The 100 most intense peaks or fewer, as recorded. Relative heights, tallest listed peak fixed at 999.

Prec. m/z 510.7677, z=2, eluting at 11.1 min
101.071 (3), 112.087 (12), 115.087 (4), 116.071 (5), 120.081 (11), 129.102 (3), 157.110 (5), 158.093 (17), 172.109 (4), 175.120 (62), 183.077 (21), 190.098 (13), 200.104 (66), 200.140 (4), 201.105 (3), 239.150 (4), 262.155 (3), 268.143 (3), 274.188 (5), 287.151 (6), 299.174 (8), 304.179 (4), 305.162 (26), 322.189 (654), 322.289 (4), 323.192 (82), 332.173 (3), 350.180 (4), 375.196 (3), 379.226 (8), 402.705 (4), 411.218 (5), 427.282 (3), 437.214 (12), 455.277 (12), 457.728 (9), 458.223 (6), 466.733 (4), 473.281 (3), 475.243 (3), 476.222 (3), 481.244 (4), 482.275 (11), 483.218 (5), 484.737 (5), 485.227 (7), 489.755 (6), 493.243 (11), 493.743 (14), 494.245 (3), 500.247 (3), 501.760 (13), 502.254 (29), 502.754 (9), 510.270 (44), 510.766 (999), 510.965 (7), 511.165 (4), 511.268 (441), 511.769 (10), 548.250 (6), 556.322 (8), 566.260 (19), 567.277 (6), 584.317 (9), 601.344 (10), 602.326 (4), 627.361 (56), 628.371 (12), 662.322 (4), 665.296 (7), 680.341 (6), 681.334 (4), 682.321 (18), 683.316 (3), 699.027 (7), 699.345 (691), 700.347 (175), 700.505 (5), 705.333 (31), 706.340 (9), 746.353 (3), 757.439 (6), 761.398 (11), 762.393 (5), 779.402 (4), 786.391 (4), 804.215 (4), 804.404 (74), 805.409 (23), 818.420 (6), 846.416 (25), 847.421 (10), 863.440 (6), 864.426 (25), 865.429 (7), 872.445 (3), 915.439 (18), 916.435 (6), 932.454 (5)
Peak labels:
101.07,imm. Q
112.09,imm. R-NH3
120.08,imm. F
157.11,y1-H2O+
158.09,y1-NH3+
172.11,a2+
175.12,y1+
183.08,b2-NH3+
200.10,b2+
201.11,b2+ isotope
299.17,b3+
304.18,y2-H2O+
305.16,y2-NH3+
322.19,y2+
323.19,y2+ isotope
350.18,b6++
402.71,y6-NH3++
411.22,y6++
427.28,a4+
437.21,y3+
455.28,b4+
466.73,y7-NH3++
475.24,y7++
500.25,int VRED
501.76,p-H2O++
502.25,p-NH3++
502.75,p-NH3++ isotope
510.77,p++
511.27,p++ isotope
511.77,p++ 2nd isotope
548.25,y4-H2O+
556.32,a5+
566.26,y4+
584.32,b5+
681.33,b6-H2O+
682.32,b6-NH3+
699.35,b6+
700.35,b6+ isotope
705.33,y5-NH3+
706.34,y5-NH3+ isotope
804.40,y6-NH3+
805.41,y6-NH3+ isotope
818.42,a7+
846.42,b7+
847.42,b7+ isotope
932.45,y7-NH3+
Top candidate: AQVREDFR (99%)
PTMs: none
Formula: C43H69N15O14
Calculated monoisotopic mass: 1019.5148 Da
Precursor error: +5.9 ppm
Matched intensity: 89%
Bonds covered: 7 of 7
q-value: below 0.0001
Measured neutral mass: 1019.521 Da

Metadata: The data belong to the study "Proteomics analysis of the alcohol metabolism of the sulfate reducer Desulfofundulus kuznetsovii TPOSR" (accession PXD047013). Sampled organism(s): Desulfofundulus sp. TPOSR. Sample details: strain: TPOSR (DSM 110707); genome: GCF_011393055.1; material: cells; treatment: lactate (20 mM) as electron donor; time: mid-exponential phase. Proteins were digested with trypsin. MS instrument: Orbitrap Exploris 480 | fragmentation: HCD.